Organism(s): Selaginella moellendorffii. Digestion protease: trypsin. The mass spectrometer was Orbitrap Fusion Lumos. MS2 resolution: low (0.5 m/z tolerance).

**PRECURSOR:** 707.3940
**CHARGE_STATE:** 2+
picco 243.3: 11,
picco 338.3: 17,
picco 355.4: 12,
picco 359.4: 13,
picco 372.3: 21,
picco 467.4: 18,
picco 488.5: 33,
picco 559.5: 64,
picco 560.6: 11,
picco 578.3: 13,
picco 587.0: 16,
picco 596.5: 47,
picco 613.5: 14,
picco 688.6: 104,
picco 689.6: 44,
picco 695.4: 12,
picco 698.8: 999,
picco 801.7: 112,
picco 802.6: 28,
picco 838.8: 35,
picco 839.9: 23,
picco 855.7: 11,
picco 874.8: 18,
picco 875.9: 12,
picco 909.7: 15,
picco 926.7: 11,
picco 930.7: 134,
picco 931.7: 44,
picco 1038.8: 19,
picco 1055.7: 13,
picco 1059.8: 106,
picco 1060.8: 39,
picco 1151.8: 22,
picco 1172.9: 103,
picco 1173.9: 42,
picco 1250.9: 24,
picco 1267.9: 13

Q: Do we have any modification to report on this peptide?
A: No modifications to list.

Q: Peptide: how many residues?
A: Number of residues: 12.

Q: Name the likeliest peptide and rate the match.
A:
* QLLEELEAELVK, 99%

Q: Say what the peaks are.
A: 698.8 -> parent-H2O++; 930.7 -> y8; 801.7 -> y7; 1059.8 -> y9; 688.6 -> y6; 1172.9 -> y10; 559.5 -> y5; 596.5 -> b5-NH3; 931.7 -> y8 iso1; 689.6 -> y6 iso1; 1173.9 -> y10 iso1; 1060.8 -> y9 iso1; 488.5 -> y4; 802.6 -> y7 iso1; 1250.9 -> b11-NH3; 1151.8 -> b10-NH3; 467.4 -> b4-NH3; 909.7 -> b8-NH3; 613.5 -> b5; 1055.7 -> b9; 355.4 -> b3; 560.6 -> y5 iso1

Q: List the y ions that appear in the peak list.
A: y4, y5, y6, y7, y8, y9 and y10.

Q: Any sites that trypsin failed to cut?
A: No site was missed.